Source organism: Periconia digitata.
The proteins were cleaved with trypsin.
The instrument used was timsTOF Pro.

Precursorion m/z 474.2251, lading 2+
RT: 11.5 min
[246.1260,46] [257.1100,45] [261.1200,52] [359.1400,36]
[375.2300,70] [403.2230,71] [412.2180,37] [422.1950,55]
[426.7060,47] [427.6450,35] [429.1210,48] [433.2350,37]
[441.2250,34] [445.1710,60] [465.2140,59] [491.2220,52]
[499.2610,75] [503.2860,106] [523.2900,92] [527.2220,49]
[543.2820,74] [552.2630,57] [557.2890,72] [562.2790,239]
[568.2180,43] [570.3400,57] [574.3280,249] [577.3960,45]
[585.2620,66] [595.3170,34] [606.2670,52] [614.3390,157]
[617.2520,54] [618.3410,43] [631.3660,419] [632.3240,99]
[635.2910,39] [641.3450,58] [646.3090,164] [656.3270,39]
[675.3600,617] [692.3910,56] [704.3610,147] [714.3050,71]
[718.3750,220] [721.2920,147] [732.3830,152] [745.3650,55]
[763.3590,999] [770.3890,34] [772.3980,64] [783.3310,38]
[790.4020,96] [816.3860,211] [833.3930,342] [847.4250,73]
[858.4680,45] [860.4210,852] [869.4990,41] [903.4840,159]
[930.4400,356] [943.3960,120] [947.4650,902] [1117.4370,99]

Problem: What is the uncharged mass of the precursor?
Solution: Evaluating 2 × (m/z − 1.00728) gives 946.436 Da.

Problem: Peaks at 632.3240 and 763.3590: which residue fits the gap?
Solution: The separation is 131.0350, consistent with methionine (M) at residue mass 131.0405.

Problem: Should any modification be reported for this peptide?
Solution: None to report.

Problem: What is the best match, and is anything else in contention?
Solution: SPMENIEK 0.95

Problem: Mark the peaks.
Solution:
| m/z | ion |
|---|---|
| 763.3590 | y6 |
| 860.4210 | y7 |
| 503.2860 | y4 |
| 632.3240 | y5 |
| 445.1710 | b4 |
| 422.1950 | y7-17^2+ |
| 745.3650 | y6-18 |
| 783.3310 | b7-18 |

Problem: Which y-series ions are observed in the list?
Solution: y4, y5, y6 and y7.

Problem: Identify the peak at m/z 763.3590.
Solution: mz=763.3590; ion=y6; description=the last 6 residues (MENIEK), charge 1+

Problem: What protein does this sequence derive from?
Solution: ATP-dependent 6-phosphofructokinase (PDIGIT_LOCUS13410, A0A9W4XTN0), residues 730 to 737.

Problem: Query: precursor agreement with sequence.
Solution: The mass error is -7.7 ppm, as the calculated m/z is 474.2288.